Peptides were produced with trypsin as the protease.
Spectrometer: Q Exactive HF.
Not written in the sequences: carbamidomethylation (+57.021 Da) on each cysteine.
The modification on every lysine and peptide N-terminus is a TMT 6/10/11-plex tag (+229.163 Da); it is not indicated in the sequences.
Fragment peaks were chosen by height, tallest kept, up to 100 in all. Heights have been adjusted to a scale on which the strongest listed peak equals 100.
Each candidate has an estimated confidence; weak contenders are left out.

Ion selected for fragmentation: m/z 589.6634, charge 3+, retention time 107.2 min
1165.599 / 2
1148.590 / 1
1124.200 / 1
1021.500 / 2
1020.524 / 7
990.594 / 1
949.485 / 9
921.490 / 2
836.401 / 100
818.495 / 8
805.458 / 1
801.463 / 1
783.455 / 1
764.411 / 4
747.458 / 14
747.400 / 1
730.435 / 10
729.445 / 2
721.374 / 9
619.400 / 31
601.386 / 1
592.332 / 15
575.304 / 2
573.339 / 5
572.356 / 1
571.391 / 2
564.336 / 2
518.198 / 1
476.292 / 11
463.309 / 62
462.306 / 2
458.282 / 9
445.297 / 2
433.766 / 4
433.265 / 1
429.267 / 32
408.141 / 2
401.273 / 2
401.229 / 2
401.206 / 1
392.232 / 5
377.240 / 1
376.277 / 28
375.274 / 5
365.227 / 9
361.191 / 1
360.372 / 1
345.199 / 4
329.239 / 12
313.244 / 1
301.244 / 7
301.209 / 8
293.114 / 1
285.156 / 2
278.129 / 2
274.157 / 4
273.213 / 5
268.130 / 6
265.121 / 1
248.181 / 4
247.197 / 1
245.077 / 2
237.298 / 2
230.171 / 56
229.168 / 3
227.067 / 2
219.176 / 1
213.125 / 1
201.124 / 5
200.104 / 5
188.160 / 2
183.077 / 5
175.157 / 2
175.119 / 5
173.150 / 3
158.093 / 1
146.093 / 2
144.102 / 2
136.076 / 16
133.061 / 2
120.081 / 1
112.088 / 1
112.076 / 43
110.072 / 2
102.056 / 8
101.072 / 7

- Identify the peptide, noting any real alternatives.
  AQYEDIAQRSK [highly likely, 90%]

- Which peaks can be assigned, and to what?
  101.072 -> imm. Q; 102.056 -> imm. E; 112.088 -> imm. R-NH3; 136.076 -> imm. Y; 200.104 -> int(AQ); 227.067 -> int(ED-H2O); 230.171 -> intact tag; 245.077 -> int(ED); 265.121 -> int(YE-CO); 273.213 -> a1; 293.114 -> int(YE); 301.209 -> b1; 376.277 -> y1; 401.273 -> a2; 408.141 -> int(YED); 429.267 -> b2; 445.297 -> y2-H2O; 463.309 -> y2; 564.336 -> a3; 575.304 -> b3-NH3; 592.332 -> b3; 721.374 -> b4; 836.401 -> b5; 921.490 -> a6; 949.485 -> b6; 1020.524 -> b7; 1148.590 -> b8

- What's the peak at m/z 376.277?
  mz=376.277; ion=y1; description=the last residue (K), charge 1+